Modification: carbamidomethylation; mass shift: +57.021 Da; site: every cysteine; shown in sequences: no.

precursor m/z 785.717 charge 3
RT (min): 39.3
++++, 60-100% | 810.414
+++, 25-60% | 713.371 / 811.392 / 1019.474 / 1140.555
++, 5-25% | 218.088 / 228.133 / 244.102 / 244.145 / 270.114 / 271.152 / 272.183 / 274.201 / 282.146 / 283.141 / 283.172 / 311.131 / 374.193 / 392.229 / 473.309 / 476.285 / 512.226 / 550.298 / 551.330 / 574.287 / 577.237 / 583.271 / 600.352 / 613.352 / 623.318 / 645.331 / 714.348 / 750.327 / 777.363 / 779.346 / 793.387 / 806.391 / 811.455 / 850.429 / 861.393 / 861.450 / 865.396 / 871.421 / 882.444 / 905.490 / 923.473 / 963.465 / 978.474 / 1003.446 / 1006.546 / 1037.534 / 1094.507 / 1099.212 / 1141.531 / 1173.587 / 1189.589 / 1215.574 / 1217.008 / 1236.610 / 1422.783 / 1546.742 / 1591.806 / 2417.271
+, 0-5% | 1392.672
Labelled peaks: [(283.141, "a2"), (311.131, "b2"), (374.193, "b5^2+"), (550.298, "y4"), (713.371, "y5"), (793.387, "y6-NH3"), (810.414, "y6"), (861.393, "b6"), (905.490, "y7-H2O"), (923.473, "y7"), (1019.474, "b8"), (1140.555, "y9"), (1215.574, "b10"), (1591.806, "y14-NH3")]
Candidate peptides:
* YFWIHNTGPVGCLPYVFER: high
Mods: only the fixed ones | Monoisotopic mass: 2354.1306 Da | Backbone bonds with an ion: 9 of 18 | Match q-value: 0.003 | From protein: Lipase, GDSL (COLO4_23468, A0A1R3IGE3) | Residues: 218-236 | Taxon: Corchorus olitorius | Order not fixed by the main ion series: Y1-F2, W3-H5, T7-G8, P9-V10, G11-C12, V16-R19

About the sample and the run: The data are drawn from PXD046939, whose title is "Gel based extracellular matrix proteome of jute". The sample derives from Corchorus olitorius. The study builds a reference extracellular matrix (cell wall) proteome of jute seedlings, the stem-rot-susceptible cultivar O-4. The ECM fraction was purified by mechanical disruption and CaCl2 extraction, checked for purity against crude extract and supernatants on 1-D gels, and gel bands of the enriched fraction were identified by LC-MS/MS in three biological replicates. The sample: strain: O-4; material: seedling. The digesting enzyme was trypsin. The instrument was TripleTOF 6600.